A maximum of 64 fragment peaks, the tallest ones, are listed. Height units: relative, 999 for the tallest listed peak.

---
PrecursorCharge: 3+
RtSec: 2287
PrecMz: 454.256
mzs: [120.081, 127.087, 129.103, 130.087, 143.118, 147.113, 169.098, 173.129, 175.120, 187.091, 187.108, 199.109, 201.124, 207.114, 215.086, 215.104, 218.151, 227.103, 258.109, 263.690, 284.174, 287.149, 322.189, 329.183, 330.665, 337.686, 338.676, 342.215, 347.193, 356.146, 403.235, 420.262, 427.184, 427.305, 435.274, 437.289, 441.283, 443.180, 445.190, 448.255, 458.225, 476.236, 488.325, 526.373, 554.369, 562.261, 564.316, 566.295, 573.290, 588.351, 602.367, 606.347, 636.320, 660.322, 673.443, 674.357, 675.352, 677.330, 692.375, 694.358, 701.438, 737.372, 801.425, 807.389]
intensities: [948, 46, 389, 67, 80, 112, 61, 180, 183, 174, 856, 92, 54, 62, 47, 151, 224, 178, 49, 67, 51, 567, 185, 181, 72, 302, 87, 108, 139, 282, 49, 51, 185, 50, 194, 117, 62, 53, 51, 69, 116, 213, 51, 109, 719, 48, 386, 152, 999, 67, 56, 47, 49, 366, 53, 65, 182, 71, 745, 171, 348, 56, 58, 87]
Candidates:
  GGVKIVFSPEEAK (0.99)
Mods: none; Formula: C62H101N15O19; Monoisotopic mass: 1359.7398 Da; Share of listed intensity explained: 57%; Backbone bonds with an ion: 8 of 12
Peak assignments:
120.081 imm F
129.103 y_1-H2O+
130.087 y_1-NH3+
147.113 y_1+
199.109 internal PE-CO
201.124 y_2-NH3+
218.151 y_2+
227.103 internal PE
287.149 y_5++
329.183 y_3-H2O+
330.665 y_6++
342.215 b_4+
347.193 y_3+
356.146 internal PEE
427.184 internal PEEA
437.289 b_5-H2O+
443.180 internal SPEE
448.255 precursor-H2O+++
458.225 y_4-H2O+
476.236 y_4+
488.325 internal KIVF
526.373 a_6+
554.369 b_6+
573.290 y_5+
660.322 y_6+
673.443 a_7+
701.438 b_7+
807.389 y_7+

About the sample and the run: This sample is of Homo sapiens origin. Cleaved with trypsin. Fragmentation mode: HCD.